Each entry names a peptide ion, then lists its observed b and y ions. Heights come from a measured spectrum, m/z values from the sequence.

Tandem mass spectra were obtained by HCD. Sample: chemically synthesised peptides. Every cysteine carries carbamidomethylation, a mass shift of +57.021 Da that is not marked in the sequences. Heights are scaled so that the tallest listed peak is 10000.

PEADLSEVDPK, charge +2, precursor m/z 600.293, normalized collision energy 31
(244.166 m/z, 10000) (y2)
(956.421 m/z, 3101) (b9)
(227.103 m/z, 3018) (b2)
(973.484 m/z, 2825) (y9)
(413.167 m/z, 1912) (b4)
(1102.526 m/z, 1327) (y10)
(298.140 m/z, 1165) (b3)
(674.336 m/z, 1093) (y6)
(526.251 m/z, 916) (b5)
(902.447 m/z, 844) (y8)
(787.420 m/z, 828) (y7)
(147.113 m/z, 660) (y1)
(359.193 m/z, 529) (y3)
(742.325 m/z, 504) (b7)
(613.283 m/z, 379) (b6)
(458.261 m/z, 373) (y4)
(841.394 m/z, 347) (b8)
(587.304 m/z, 292) (y5)
(487.245 m/z, 132) (y9++)

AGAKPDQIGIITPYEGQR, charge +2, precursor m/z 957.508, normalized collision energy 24
(1586.817 m/z, 10000) (y14)
(1133.595 m/z, 6348) (y10)
(749.358 m/z, 5068) (y6)
(850.405 m/z, 5063) (y7)
(781.420 m/z, 4819) (b8)
(328.198 m/z, 4639) (b4)
(540.278 m/z, 3967) (b6)
(963.489 m/z, 3811) (y8)
(1064.610 m/z, 3125) (b11)
(360.199 m/z, 2739) (y3)
(857.960 m/z, 2629) (y15++)
(951.526 m/z, 2554) (b10)
(1165.658 m/z, 2437) (b12)
(1374.738 m/z, 2362) (y12)
(1246.679 m/z, 1698) (y11)
(793.912 m/z, 1621) (y14++)
(668.336 m/z, 1412) (b7)
(893.478 m/z, 920) (y16++)
(1076.573 m/z, 887) (y9)
(838.442 m/z, 833) (b9)
(175.119 m/z, 744) (y1)
(1554.816 m/z, 564) (b15)
(489.242 m/z, 470) (y4)
(921.989 m/z, 438) (y17++)
(1489.765 m/z, 399) (y13)
(200.103 m/z, 349) (b3)
(425.251 m/z, 308) (b5)
(1425.774 m/z, 194) (b14)
(1739.896 m/z, 186) (b17)
(652.305 m/z, 164) (y5)
(687.872 m/z, 96) (y12++)
(129.066 m/z, 66) (b2)

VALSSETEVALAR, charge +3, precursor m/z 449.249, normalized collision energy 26
(430.277 m/z, 10000) (y4)
(171.113 m/z, 7798) (b2)
(529.346 m/z, 5796) (y5)
(359.240 m/z, 5098) (y3)
(246.156 m/z, 2764) (y2)
(658.388 m/z, 1519) (y6)
(817.394 m/z, 959) (b8)
(284.197 m/z, 935) (b3)
(175.119 m/z, 871) (y1)

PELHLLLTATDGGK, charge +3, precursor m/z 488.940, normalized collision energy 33
(477.246 m/z, 10000) (b4)
(649.315 m/z, 7822) (y7)
(590.330 m/z, 6602) (b5)
(762.399 m/z, 4429) (y8)
(548.267 m/z, 4358) (y6)
(261.156 m/z, 4353) (y3)
(295.668 m/z, 3882) (b5++)
(703.414 m/z, 3135) (b6)
(352.211 m/z, 2876) (b6++)
(376.183 m/z, 1823) (y4)
(875.483 m/z, 1277) (y9)
(239.126 m/z, 1241) (b4++)
(147.113 m/z, 896) (y1)
(227.103 m/z, 794) (b2)
(563.317 m/z, 793) (y11++)
(340.187 m/z, 765) (b3)
(408.753 m/z, 657) (b7++)
(816.498 m/z, 596) (b7)
(204.134 m/z, 585) (y2)
(988.567 m/z, 359) (y10)
(988.583 m/z, 359) (b9)
(684.380 m/z, 325) (y13++)
(459.276 m/z, 226) (b8++)
(325.161 m/z, 217) (y7++)
(494.787 m/z, 103) (y10++)
(494.795 m/z, 103) (b9++)